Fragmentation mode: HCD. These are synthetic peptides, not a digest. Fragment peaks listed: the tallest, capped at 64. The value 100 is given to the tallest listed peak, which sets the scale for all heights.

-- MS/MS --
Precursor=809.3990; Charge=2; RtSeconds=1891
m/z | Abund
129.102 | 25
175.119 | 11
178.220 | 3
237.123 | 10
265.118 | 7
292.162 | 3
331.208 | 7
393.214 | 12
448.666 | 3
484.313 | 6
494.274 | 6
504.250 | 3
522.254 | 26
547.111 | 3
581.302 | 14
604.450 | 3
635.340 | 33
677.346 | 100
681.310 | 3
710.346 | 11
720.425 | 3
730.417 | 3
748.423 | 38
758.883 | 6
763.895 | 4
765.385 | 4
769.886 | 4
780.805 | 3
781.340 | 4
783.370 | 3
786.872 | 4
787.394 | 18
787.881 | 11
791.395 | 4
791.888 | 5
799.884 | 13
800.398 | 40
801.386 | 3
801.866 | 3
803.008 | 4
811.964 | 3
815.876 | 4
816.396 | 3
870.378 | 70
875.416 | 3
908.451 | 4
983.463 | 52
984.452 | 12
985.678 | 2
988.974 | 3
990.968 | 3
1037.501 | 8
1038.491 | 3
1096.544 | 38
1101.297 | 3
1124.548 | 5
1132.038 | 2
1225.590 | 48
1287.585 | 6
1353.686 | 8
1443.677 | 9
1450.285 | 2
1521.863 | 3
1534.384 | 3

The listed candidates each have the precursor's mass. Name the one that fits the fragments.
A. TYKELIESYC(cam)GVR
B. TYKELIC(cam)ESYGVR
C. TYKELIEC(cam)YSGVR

B fits best. b and y ions matched: 16 for A, 21 for B and 18 for C.

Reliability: 99%
Fragment ions: 175.12 y(1); 331.21 y(3); 494.27 y(4); 581.30 y(5); 710.35 y(6); 870.38 y(7); 983.46 y(8); 1096.54 y(9); 1225.59 y(10); 1353.69 y(11); 677.35 y(11)^2+; 758.88 y(12)^2+; 265.12 b(2); 393.21 b(3); 522.25 b(4); 635.34 b(5); 748.42 b(6); 908.45 b(7); 1037.50 b(8); 1287.59 b(10); 1443.68 b(12); 504.25 b(4)-H2O; 730.42 b(6)-H2O; 237.12 a(2); 720.43 a(6); 800.40 prec-H2O^2+; 484.31 internal KELI